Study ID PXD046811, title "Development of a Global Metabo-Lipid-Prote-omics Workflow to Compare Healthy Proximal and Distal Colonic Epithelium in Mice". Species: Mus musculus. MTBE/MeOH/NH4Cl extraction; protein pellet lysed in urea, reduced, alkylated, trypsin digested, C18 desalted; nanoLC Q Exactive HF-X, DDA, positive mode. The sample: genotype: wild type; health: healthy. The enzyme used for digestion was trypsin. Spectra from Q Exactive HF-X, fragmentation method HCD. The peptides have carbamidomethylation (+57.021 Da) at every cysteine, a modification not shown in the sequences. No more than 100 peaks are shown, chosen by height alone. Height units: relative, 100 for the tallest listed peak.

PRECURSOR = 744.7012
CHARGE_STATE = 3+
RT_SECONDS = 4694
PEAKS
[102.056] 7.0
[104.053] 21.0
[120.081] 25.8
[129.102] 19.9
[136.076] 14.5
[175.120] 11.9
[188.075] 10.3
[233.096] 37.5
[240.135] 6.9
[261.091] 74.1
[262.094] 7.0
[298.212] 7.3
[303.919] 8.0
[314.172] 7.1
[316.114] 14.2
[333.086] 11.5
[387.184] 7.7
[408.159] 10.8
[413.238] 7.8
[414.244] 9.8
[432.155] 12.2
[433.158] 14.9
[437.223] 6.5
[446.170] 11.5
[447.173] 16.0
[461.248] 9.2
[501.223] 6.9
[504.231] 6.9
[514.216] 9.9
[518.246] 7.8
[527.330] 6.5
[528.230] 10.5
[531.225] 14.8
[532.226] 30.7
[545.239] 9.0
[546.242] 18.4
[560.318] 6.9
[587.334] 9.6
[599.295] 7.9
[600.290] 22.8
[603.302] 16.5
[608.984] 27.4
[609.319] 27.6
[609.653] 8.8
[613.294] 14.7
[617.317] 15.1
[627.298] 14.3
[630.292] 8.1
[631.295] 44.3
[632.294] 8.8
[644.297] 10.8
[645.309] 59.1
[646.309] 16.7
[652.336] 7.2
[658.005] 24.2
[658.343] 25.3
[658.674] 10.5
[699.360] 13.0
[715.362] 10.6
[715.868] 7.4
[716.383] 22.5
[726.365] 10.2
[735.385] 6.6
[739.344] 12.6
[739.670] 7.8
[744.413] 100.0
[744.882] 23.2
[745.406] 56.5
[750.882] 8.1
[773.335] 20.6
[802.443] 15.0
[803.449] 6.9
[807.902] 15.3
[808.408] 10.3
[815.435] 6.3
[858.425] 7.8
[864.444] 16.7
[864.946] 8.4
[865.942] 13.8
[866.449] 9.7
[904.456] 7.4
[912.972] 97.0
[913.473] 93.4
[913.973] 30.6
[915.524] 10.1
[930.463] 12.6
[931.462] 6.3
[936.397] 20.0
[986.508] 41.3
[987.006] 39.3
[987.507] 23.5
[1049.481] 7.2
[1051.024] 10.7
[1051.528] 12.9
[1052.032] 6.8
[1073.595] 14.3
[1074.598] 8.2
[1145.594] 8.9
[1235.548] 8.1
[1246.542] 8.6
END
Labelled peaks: 102.056 = imm E, 104.053 = imm M, 120.081 = imm F, 175.120 = y1, 233.096 = a2, 261.091 = b2, 262.094 = b2+i, 408.159 = b3, 587.334 = y5, 600.290 = b5-18, 608.984 = y16(3+), 609.319 = y16(3+)+i, 609.653 = y16(3+)+2i, 658.005 = y17(3+), 658.343 = y17(3+)+i, 658.674 = y17(3+)+2i, 715.362 = y12(2+), 715.868 = y12(2+)+i, 750.882 = y13(2+), 807.902 = y14(2+), 808.408 = y14(2+)+i, 815.435 = y7, 864.444 = y15(2+), 864.946 = y15(2+)+i, 904.456 = y16-17(2+), 912.972 = y16(2+), 913.473 = y16(2+)+i, 913.973 = y16(2+)+2i, 930.463 = y8, 931.462 = y8+i, 986.508 = y17(2+), 987.006 = y17(2+)+i, 987.507 = y17(2+)+2i, 1051.024 = y18(2+), 1051.528 = y18(2+)+i, 1052.032 = y18(2+)+2i, 1145.594 = y10
ID: MEFPLNAHFSKDEVQNAVR
Confidence: secure
Modified residues: none
Theoretical neutral mass: 2231.0793 Da
Precursor mass error: +1.1 ppm
Share of listed intensity explained: 46%
Cleavages seen: 12 of 18
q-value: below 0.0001
Source protein: Collagen alpha-3(VI) chain (Col6a3, E9PWQ3)
Location: 1279-1297
Observed mass: 2231.082 Da
Order taken from the database: H8-F9, S10-K11, E13-V14, Q15-V18
Probably co-isolated: QKGYFFVEGELYCETHAR, charge 3, m/z 745.35; its peaks: 773.335 = y6, 936.397 = y7, 1049.481 = y8, 1235.548 = y10